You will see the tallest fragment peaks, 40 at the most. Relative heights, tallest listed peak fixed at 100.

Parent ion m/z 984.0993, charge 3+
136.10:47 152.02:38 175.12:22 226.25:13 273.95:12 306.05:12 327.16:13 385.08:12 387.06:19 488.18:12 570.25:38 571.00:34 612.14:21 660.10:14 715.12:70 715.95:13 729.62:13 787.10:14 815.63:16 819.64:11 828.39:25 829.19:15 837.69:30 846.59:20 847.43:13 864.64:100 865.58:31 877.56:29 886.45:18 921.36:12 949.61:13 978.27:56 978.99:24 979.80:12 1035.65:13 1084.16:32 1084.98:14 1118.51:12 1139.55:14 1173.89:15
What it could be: unassigned

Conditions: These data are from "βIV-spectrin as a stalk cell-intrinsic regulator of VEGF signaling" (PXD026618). The origin of the sample is Mus musculus. Sample conditions: material: endothelial cells; extract: phosphopeptide enrichment, TiO2. Tandem mass spectra were obtained on Orbitrap Fusion Lumos. MS2 resolution: low (0.5 m/z tolerance).